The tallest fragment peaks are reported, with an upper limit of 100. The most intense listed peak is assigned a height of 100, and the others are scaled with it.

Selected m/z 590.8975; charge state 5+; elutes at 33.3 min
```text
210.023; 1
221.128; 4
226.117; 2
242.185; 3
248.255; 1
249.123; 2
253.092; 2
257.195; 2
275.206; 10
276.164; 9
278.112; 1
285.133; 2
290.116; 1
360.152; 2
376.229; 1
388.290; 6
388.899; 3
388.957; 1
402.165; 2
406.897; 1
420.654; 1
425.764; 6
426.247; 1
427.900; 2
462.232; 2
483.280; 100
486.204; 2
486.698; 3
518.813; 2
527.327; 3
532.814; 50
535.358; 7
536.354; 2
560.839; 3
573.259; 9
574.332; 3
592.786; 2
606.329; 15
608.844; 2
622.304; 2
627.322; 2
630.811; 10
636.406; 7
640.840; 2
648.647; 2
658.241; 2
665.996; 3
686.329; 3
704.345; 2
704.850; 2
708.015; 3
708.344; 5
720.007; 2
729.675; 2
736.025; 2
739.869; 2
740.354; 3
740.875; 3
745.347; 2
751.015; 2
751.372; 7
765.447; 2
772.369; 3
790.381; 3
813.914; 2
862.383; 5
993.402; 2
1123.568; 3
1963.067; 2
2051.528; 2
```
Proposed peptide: RLVRPEVDVM[Oxidation]C[Carbamidomethyl]TAFHDNEETFLKK
Conf.: very strong
Modified residues: oxidation on M10 and carbamidomethylation on C11; Molecular formula: C128H204N36O40S2; Matched intensity: 68%; Bonds covered: 16 of 23; Protein: Albumin (ALB, P02768); Organism: Homo sapiens; Neutral mass: 2949.451 Da
Assignments:
483.28 b8^2
532.81 b9^2
606.33 b10^2
275.21 y2
630.81 y10^2
535.36 y4
636.41 y5
425.76 b7^2
388.29 y3
221.13 int. TF-CO
242.19 int. LK
790.38 y13^2
686.33 b17^3
1123.57 y9
622.30 y10-NH3^2
704.85 y11^2 iso1
739.87 y12^2
704.35 y11^2
285.13 int. FH
249.12 int. TF
257.20 y2-H2O
765.45 y6
253.09 int. HD
376.23 b6^2

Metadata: Species of origin: Homo sapiens. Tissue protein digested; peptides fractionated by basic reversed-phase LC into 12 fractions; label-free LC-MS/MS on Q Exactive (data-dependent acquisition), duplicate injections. Recorded for this sample: material: lung tissue; clinical group: adjacent non-tumor lung; method: label-free LC-MS/MS, Q Exactive, basic reversed-phase fractionation; fraction: bRPLC fraction 02. Fragment ions were generated by HCD.